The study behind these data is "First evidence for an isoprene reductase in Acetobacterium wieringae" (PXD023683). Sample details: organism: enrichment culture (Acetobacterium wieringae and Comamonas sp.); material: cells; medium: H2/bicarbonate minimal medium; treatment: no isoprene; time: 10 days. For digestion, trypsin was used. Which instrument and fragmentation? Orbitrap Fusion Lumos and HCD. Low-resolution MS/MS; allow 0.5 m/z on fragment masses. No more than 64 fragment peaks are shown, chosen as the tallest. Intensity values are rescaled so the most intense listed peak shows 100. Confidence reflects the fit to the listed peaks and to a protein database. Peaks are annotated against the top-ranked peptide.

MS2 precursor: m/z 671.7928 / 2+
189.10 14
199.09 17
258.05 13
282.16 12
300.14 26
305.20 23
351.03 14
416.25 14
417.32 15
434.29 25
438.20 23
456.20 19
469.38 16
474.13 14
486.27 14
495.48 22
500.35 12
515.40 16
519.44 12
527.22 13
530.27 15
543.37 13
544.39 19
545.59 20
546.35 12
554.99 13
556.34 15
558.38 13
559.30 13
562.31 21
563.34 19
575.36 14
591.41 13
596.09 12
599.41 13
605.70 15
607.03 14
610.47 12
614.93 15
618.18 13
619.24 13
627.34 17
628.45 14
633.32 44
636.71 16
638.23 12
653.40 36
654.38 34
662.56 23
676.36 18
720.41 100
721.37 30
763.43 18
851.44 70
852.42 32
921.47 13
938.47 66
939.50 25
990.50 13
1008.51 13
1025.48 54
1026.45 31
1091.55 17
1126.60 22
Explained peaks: 189.10 [a2]; 199.09 [b2-H2O]; 300.14 [b3-H2O]; 305.20 [y3]; 416.25 [y4-H2O]; 434.29 [y4]; 474.13 [b5-H2O]; 562.31 [y5]; 633.32 [y6]; 720.41 [y7]; 721.37 [y7 iso1]; 851.44 [y8]; 852.42 [y8 iso1]; 921.47 [y9-NH3]; 938.47 [y9]; 939.50 [y9 iso1]; 1008.51 [y10-NH3]; 1025.48 [y10]; 1026.45 [y10 iso1]; 1126.60 [y11]
Sequence: ESTSSMSAQESAK (near certain, 99%)
Formula: C51H87N15O25S | Explained intensity: 48% | Bond coverage: 9 of 12 | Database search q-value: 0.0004 | Stretches of unproven order: E1-S2, S11-K13